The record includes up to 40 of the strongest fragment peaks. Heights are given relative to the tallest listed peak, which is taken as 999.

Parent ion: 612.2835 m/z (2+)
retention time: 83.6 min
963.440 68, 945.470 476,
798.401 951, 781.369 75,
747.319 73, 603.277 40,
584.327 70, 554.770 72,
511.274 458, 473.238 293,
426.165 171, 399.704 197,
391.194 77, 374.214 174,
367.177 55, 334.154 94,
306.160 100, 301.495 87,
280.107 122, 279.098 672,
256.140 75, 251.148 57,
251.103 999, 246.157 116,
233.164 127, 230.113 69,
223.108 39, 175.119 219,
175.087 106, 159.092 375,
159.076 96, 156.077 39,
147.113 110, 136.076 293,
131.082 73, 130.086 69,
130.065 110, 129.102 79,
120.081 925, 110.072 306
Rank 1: DYFWTHQAR (confidence 99%)
Elemental formula: C57H74N16O15 | Calculated monoisotopic mass: 1222.5520 Da | Precursor error: +0.4 ppm | Intensity explained: 83% | Backbone bonds with an ion: 7 of 8 | Source protein: Histone-lysine N-methyltransferase NSD2 (WHSC1, A0A8V0Z049) | Position in protein: 958-966
Fragment assignments: Imm-H = 110.072, Imm-F = 120.081, Imm-Y = 136.076, Imm-W = 159.092, y1 = 175.119, y2 = 246.157, a2 = 251.103, y4²⁺ = 256.140, b2 = 279.098, int(FW-CO) = 306.160, int(FW) = 334.154, y3 = 374.214, y6-NH3²⁺ = 391.194, y6²⁺ = 399.704, b3 = 426.165, y7²⁺ = 473.238, y4 = 511.274, y8²⁺ = 554.770, parent-H2O²⁺ = 603.277, y6-NH3 = 781.369, y6 = 798.401, y7 = 945.470

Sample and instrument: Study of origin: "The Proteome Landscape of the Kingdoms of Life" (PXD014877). The sample: organism: Gallus gallus; fraction: high-pH fraction 7. Proteins were digested with trypsin. Spectra were acquired by HCD fragmentation; the instrument was Q Exactive.